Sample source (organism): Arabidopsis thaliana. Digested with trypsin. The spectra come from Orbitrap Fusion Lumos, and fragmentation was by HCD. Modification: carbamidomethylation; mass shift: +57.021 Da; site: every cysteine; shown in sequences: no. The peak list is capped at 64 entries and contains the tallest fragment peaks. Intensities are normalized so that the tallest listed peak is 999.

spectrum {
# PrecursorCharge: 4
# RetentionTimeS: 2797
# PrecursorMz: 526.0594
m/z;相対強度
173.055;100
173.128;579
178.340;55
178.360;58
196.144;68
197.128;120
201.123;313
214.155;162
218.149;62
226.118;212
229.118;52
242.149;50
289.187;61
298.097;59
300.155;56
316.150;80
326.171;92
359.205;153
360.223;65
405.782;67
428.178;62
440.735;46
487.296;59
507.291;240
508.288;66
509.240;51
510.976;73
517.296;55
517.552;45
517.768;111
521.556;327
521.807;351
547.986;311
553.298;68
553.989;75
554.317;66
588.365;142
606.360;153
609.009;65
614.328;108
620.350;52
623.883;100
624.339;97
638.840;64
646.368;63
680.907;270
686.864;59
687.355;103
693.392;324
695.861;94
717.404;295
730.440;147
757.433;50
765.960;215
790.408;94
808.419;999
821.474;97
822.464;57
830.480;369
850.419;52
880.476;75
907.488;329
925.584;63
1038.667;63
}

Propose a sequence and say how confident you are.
{"QITVEAVNAHLDILRPAIK": "99%"}

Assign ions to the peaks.
- 214.16: a2
- 242.15: b2
- 300.16: internal VEA
- 326.17: b3-NH3
- 405.78: y7++
- 487.30: y13+++
- 510.98: y14+++
- 521.56: precursor-H2O++++
- 521.81: precursor-NH3++++
- 553.30: b5-H2O
- 553.99: y15+++
- 588.37: y10++
- 623.88: y11++
- 624.34: b6-H2O
- 680.91: y12++
- 730.44: y13++
- 765.96: y14++
- 821.47: y15-H2O++
- 830.48: y15++
- 925.58: y8
- 1038.67: y9